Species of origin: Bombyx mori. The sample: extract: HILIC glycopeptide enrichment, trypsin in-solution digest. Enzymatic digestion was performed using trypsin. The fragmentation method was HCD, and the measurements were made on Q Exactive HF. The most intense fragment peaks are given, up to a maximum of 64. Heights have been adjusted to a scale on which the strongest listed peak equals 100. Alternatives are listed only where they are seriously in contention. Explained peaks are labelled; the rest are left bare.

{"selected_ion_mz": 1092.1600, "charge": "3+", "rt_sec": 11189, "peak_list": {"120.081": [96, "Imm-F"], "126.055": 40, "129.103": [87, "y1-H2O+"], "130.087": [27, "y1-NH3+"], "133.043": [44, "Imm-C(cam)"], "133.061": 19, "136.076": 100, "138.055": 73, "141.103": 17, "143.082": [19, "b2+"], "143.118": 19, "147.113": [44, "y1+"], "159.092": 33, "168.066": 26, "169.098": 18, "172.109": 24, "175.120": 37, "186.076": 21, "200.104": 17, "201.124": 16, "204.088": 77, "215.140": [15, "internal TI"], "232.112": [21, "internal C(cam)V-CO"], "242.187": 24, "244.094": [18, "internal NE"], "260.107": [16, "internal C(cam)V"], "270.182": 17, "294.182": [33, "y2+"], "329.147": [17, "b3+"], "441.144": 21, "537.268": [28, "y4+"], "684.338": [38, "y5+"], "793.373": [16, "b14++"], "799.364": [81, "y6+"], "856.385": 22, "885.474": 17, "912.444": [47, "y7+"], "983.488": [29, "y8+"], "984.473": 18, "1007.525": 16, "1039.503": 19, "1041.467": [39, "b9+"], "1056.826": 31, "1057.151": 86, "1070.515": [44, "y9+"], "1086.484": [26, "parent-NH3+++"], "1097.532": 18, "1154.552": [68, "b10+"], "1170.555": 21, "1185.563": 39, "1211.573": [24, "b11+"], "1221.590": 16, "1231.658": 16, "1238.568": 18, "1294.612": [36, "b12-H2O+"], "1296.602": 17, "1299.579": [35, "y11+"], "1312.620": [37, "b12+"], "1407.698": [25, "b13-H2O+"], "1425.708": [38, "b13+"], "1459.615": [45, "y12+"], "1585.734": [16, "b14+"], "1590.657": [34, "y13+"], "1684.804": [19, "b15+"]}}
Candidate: AAE(cam)FDALHEIGTIC(cam)VMC(cam)NDSAIDFNEFK
Match confidence: 15%
Other possibilities: (cam)-AAEFDALHEIGTIC(cam)VMC(cam)NDSAIDFNEFK, probability 10%